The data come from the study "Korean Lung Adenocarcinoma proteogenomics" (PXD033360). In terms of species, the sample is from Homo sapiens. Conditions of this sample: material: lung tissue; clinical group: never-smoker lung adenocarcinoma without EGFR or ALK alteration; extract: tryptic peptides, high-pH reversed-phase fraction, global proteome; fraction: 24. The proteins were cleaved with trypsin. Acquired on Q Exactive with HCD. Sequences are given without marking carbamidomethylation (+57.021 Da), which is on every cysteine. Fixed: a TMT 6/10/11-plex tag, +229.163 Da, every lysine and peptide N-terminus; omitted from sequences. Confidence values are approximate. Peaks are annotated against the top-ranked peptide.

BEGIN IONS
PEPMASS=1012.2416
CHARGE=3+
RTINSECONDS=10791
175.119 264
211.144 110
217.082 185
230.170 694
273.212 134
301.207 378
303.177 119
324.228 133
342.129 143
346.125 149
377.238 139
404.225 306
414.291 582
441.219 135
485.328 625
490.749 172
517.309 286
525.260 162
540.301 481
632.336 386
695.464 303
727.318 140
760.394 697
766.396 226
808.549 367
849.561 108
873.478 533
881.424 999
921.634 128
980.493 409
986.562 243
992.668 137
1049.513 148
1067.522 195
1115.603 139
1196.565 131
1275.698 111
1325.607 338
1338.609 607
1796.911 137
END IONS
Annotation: 175.12 -> y1 | 230.17 -> whole tag | 273.21 -> a1 | 301.21 -> b1 | 324.23 -> int(PLL) | 414.29 -> b2 | 485.33 -> b3 | 695.46 -> b5 | 727.32 -> y6 | 808.55 -> b6 | 921.63 -> b7 | 992.67 -> b8 | 1275.70 -> y21^2 | 1338.61 -> y12 | 1796.91 -> y14
Peptide matches:
#1 ALAPLLLAFVTKPNSALESCSFAR (90%)
Elemental formula: C133[13C]8H230N32[15N]2O37S
Matched intensity: 41%
Bond coverage: 11 of 23
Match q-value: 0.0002